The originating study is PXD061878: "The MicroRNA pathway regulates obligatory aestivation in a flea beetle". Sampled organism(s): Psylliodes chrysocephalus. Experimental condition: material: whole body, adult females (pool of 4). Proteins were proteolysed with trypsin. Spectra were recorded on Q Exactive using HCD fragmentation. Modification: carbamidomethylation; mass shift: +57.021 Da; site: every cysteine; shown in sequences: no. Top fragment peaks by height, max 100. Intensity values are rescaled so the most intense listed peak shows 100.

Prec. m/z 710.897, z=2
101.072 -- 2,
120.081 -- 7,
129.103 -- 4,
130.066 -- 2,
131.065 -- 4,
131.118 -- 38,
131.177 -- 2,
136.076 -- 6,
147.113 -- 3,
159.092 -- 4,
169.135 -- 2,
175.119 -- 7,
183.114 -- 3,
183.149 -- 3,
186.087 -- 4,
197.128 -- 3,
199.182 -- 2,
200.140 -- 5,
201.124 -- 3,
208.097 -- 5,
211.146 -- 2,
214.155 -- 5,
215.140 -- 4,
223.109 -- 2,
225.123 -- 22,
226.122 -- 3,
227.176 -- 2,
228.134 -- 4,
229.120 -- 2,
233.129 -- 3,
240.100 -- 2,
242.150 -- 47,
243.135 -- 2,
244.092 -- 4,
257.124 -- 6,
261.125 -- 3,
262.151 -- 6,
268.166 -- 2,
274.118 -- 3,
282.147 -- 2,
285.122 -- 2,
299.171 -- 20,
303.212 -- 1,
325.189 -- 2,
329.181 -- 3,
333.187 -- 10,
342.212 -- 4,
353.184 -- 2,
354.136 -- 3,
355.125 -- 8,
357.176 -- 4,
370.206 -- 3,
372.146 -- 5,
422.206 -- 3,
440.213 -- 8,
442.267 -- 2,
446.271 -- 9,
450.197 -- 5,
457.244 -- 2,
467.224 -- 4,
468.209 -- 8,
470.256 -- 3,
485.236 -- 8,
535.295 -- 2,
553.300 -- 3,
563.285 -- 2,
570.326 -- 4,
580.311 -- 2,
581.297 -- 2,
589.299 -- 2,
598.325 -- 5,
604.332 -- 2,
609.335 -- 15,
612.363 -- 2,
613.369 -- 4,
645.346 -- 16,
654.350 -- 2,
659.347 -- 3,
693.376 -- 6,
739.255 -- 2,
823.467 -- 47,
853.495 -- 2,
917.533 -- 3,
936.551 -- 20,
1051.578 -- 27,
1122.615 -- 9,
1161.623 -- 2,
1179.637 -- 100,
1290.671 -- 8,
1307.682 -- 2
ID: LQGADILTYLASR (99%)
Modified residues: none | Explained intensity: 72% | From protein: Obscurin (PSYICH_LOCUS8494, A0A9P0GFX6) | Protein positions: 4200-4212 | Observed mass: 1419.779 Da | Order taken from the database: L7-T8
What each peak is:
1179.637 y11
823.467 y7
242.150 b2
1051.578 y9
225.123 b2-NH3
936.551 y8
299.171 b3
645.346 y12-H2O 2+
609.335 y5
333.187 y3
446.271 y4
1122.615 y10
485.236 b5
1290.671 y12-NH3
468.209 b5-NH3
175.119 y1
262.151 y2
257.124 internal QGA
136.076 immonium Y
214.155 a2
598.325 b6
357.176 internal GADI
186.087 internal QG
467.224 b5-H2O
342.212 a4
244.092 internal GAD
215.140 internal LT
570.326 a6
553.300 y10-NH3 2+
201.124 internal DI-CO
370.206 b4
197.128 internal LT-H2O
654.350 y12 2+
229.120 internal DI
227.176 internal IL
353.184 b4-NH3
101.072 immonium Q
1161.623 y11-H2O
457.244 a5
199.182 internal IL-CO
581.297 b6-NH3
580.311 b6-H2O
282.147 b3-NH3